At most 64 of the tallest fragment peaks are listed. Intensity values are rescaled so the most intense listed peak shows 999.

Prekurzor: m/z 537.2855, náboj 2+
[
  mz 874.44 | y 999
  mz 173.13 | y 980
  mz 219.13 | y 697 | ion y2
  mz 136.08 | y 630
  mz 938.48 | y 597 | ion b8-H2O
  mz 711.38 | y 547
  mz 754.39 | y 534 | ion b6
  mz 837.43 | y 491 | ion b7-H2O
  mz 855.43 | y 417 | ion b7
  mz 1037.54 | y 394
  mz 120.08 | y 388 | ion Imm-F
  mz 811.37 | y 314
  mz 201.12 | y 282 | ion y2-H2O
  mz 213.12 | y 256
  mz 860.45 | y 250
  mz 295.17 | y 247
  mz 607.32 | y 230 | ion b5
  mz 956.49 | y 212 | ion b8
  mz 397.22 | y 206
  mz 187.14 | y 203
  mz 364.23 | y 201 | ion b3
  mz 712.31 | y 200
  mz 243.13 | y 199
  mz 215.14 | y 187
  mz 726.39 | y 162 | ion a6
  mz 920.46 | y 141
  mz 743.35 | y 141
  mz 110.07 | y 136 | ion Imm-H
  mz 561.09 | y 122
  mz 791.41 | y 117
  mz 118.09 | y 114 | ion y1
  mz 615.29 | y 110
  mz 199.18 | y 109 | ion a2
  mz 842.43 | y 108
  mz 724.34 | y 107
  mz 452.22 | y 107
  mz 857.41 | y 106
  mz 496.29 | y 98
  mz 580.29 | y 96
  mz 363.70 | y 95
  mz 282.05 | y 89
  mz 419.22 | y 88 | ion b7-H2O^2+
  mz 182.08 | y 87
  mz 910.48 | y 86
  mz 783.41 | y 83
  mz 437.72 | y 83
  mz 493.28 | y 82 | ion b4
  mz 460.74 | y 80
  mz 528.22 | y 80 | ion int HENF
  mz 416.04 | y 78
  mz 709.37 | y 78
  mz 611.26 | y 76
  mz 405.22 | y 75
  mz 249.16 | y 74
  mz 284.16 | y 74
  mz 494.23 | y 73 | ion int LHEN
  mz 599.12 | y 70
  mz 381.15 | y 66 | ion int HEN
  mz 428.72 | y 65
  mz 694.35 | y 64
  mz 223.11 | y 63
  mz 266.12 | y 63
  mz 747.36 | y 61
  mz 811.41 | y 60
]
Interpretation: ILHENFTTV
Conf.: 99%
Not ruled out: none close
Modifications: none; Chemical formula: C49H76N12O15; Theoretical neutral mass: 1072.5553 Da; Precursor mass error: +1.1 ppm; Cleavages seen: 6 of 8; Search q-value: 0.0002; Protein match: Cytoplasmic dynein 1 light intermediate chain 2 (DYNC1LI2, O43237); Protein positions: 322-330; Taxon: Homo sapiens; Order not shown by the fragments: I1-H3
Probable second peptide in the scan: SLYSQVHQI, charge 2, m/z 537.78; its peaks: y3 397.22, y4 496.29, y6 711.38, y7 874.44

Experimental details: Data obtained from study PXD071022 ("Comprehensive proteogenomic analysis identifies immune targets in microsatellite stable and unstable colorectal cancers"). Origin (species): Homo sapiens. HLA class I immunopeptidomics of primary colorectal tumours was combined with matched RNA-seq. The aim was to find tumour-associated and aberrantly expressed tumour-specific antigens, and to test whether microsatellite-stable tumours are antigen poor compared with microsatellite-unstable ones. Each tumour gave one immunoprecipitation, injected twice. Note that the peptides were measured with no protease digestion. Measurements were performed with Orbitrap Ascend as the instrument.